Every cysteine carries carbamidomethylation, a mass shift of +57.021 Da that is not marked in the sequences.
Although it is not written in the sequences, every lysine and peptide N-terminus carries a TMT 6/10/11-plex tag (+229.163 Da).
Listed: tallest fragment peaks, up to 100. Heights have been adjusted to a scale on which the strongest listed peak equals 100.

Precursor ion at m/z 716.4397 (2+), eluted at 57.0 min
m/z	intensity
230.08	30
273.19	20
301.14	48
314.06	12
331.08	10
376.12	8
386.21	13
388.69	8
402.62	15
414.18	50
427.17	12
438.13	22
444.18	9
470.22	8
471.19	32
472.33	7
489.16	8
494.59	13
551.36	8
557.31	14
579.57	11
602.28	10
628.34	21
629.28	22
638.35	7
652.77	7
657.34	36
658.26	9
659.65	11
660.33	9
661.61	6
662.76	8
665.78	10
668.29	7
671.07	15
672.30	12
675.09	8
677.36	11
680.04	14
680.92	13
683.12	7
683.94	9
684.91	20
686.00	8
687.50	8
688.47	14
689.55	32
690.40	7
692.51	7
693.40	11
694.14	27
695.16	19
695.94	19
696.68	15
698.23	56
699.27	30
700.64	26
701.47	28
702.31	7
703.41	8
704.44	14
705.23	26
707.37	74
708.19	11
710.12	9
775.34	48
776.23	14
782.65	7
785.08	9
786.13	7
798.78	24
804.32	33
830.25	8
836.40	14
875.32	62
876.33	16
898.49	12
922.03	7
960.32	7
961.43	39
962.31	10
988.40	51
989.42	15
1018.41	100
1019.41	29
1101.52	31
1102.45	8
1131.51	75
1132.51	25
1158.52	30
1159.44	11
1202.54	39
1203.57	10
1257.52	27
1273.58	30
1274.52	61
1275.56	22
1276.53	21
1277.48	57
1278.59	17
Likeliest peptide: ALGWFALLGVR - almost certain
Molecular formula: C67[13C]4H111N16[15N]O14
Monoisotopic mass: 1430.8601 Da
Explained intensity: 47%
Source protein: Peroxisomal leader peptide-processing protease (TYSND1, Q2T9J0)
Neutral mass: 1430.865 Da
What each peak is:
ion	m/z
y9	1018.41
y10	1131.51
precursor-H2O++	707.37
b6	875.32
b7	988.40
b2	414.18
y7	775.34
b1	301.14
y8	961.43
b4	657.34
b5	804.32
b3	471.19
b8	1101.52
b9	1158.52
y9 M+1	1019.41
y10 M+1	1132.51
a4	629.28
y6	628.34
b6 M+1	876.33
b7 M+1	989.42
y5	557.31
y7 M+1	776.23
a2	386.21
y3-NH3	314.06
y4-NH3	427.17
b9 M+1	1159.44
y8 M+1	962.31
y3	331.08
b4 M+1	658.26
y4	444.18
b8 M+1	1102.45
b3 M+1	472.33

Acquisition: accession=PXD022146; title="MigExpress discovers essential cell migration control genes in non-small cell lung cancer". The material is from Homo sapiens. The peptides come from proteins digested with trypsin. Instrument: Orbitrap Fusion Lumos (fragmentation by CID). MS2 resolution: low (0.5 m/z tolerance).